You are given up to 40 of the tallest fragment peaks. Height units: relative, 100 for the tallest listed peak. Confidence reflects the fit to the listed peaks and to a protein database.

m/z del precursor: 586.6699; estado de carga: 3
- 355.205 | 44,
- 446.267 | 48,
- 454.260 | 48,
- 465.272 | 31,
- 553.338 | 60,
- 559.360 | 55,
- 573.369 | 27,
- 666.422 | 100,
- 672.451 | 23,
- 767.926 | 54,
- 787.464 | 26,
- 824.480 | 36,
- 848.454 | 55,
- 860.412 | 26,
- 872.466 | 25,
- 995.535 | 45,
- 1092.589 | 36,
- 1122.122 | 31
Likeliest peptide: VPTGVVIPFGSMELALK [0.90]
Formula: C82H136N18O22S; Calculated mass: 1756.9797 Da; Precursor mass error: +4.6 ppm; Explained intensity: 54%; Observed mass: 1756.988 Da; Order taken from the database: V1-G4, G10-M12, E13-K17
Peak identities: b7 (666.422); b6 (553.338); y8 (848.454); b5 (454.260); y9 (995.535); b4 (355.205); y10 (1092.589); y5 (573.369)

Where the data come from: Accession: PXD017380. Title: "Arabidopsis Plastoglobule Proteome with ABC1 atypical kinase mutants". The specimen is from Arabidopsis thaliana. Conditions of this sample: strain: Col-0; time: 2.5 weeks growth; medium: soil, 16 hour photoperiod. Cleaved with trypsin. Note that the instrument was Q Exactive.